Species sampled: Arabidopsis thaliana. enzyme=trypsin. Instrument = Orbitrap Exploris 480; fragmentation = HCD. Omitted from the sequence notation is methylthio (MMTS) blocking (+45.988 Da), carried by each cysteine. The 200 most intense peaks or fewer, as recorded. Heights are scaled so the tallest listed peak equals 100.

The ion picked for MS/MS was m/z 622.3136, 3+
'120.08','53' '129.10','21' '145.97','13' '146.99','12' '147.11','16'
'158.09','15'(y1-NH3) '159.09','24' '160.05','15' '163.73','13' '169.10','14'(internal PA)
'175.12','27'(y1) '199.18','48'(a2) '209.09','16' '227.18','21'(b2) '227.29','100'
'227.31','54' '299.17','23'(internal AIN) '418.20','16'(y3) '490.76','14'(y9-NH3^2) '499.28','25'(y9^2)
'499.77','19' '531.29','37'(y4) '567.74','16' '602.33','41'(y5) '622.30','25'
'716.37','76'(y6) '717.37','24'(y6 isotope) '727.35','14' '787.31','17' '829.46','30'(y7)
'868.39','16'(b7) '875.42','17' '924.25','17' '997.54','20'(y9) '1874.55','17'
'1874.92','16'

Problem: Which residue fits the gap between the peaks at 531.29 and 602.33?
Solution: Measured gap 71.04 versus residue mass 71.04: a match to alanine (A).

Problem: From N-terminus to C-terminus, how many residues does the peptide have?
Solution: The peptide is 16 residues long.

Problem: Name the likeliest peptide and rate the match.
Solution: LIEYCLSPAINALQDR 0.99

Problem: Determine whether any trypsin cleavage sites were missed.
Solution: Missed cleavages: none.

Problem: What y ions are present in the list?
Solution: y1, y3, y4, y5, y6, y7 and y9.